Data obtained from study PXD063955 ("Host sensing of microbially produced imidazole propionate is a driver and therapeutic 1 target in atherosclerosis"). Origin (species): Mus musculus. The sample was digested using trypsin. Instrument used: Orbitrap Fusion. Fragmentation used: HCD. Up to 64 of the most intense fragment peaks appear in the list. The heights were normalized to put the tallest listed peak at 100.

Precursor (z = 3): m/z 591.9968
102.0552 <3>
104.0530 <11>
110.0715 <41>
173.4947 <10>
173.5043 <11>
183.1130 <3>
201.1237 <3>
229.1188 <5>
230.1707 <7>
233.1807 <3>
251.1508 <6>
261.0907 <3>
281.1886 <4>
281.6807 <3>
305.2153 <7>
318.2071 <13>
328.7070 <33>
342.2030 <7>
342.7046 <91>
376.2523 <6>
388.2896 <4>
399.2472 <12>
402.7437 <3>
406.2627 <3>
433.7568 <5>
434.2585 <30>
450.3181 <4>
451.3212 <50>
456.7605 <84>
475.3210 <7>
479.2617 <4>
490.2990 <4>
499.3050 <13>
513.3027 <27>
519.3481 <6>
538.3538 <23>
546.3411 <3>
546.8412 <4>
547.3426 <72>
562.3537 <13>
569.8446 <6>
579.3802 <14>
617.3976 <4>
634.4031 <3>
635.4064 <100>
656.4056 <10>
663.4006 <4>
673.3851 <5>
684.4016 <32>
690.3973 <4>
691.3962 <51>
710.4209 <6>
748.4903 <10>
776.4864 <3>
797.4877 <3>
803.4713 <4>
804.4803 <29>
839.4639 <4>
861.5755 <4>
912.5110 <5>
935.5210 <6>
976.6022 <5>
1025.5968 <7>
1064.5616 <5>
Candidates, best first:
#1 [TMTpro]-AVSEIMEMQK[TMTpro] [99%]
Elemental formula: C64[13C]14H134N14[15N]4O23S2
Theoretical neutral mass: 1772.9662 Da
Precursor mass error: +1.3 ppm
Explained intensity: 24%
Source protein: Inhibitor of nuclear factor kappa-B kinase-interacting protein (Ikbip, Q9DBZ1)
Species: Mus musculus
Observed mass: 1772.969 Da
Peaks accounted for:
m/z 102.0552: imm E
m/z 104.0530: imm M
m/z 281.6807: y_2-17(2+)
m/z 305.2153: cleaved tag
m/z 376.2523: b_1
m/z 451.3212: y_1
m/z 475.3210: b_2
m/z 562.3537: b_3
m/z 579.3802: y_2
m/z 663.4006: a_4
m/z 673.3851: b_4-18
m/z 691.3962: b_4
m/z 710.4209: y_3
m/z 776.4864: a_5
m/z 804.4803: b_5
m/z 839.4639: y_4
m/z 935.5210: b_6
m/z 1064.5616: b_7